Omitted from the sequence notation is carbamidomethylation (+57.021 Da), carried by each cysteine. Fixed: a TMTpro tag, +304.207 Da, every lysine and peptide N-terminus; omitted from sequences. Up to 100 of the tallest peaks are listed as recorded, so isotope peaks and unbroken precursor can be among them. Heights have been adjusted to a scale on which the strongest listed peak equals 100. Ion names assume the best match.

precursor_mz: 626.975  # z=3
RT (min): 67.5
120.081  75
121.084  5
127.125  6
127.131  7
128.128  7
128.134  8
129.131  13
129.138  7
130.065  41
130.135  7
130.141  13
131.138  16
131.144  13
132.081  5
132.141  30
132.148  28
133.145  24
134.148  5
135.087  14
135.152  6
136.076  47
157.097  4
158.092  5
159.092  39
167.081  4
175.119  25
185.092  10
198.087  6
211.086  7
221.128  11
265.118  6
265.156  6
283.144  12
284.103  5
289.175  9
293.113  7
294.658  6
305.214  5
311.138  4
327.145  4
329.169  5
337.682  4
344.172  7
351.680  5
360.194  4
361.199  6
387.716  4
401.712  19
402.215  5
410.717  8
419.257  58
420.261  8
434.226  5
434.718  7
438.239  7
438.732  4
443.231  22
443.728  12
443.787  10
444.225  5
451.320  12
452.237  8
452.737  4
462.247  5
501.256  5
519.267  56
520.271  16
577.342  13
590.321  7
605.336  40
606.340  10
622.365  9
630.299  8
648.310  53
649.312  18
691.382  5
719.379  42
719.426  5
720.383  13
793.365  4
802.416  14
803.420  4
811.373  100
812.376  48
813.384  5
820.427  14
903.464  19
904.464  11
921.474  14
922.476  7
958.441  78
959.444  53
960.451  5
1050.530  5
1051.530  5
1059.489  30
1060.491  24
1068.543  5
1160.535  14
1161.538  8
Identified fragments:
- 811.373: y6
- 958.441: y7
- 120.081: Imm-F
- 419.257: b1
- 519.267: y4
- 648.310: y5
- 959.444: y7 isotope
- 812.376: y6 isotope
- 136.076: Imm-Y
- 719.379: b3
- 605.336: b2
- 159.092: Imm-W
- 1059.489: y8
- 132.141: tag reporter
- 132.148: tag reporter
- 175.119: y1
- 1060.491: y8 isotope
- 133.145: tag reporter
- 903.464: b5-H2O
- 649.312: y5 isotope
- 131.138: tag reporter
- 520.271: y4 isotope
- 802.416: b4-H2O
- 1160.535: y9
- 921.474: b5
- 820.427: b4
- 129.131: tag reporter
- 131.144: tag reporter
- 720.383: b3 isotope
- 130.141: tag reporter
- 577.342: a2
- 283.144: int(FY-CO)
- 904.464: b5-H2O isotope
- 606.340: b2 isotope
- 1161.538: y9 isotope
- 128.134: tag reporter
- 420.261: b1 isotope
- 630.299: y5-H2O
- 130.135: tag reporter
- 127.131: tag reporter
- 293.113: int(YE)
- 344.172: y2-NH3
- 128.128: tag reporter
- 129.138: tag reporter
- 922.476: b5 isotope
- 127.125: tag reporter
- 265.118: int(YE-CO)
- 361.199: y2
- 135.152: tag reporter
- 121.084: Imm-F isotope
- 462.247: y3
- 501.256: y4-H2O
- 158.092: y1-NH3
- 960.451: y7 2nd isotope
- 813.384: y6 2nd isotope
- 1051.530: b6-H2O isotope
- 305.214: whole tag
- 691.382: a3
- 1068.543: b6
- 134.148: tag reporter
- 1050.530: b6-H2O
- 803.420: b4-H2O isotope
- 311.138: int(FY)
- 793.365: y6-H2O
Suggested sequence: NWNTTFYEGTWR [0.99]
Modified residues: only the fixed ones; Molecular formula: C81[13C]7H120N20[15N]2O24; Monoisotopic mass: 1877.9021 Da; Intensity explained: 80%; Bond coverage: 11 of 11; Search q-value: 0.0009; Species: Mus musculus

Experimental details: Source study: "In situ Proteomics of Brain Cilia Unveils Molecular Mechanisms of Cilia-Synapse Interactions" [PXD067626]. Organism(s): Mus musculus. Experimental condition: extract: streptavidin-enriched biotinylated proteins; fraction: fraction 9. The sample was digested using trypsin. Spectra were acquired by HCD fragmentation.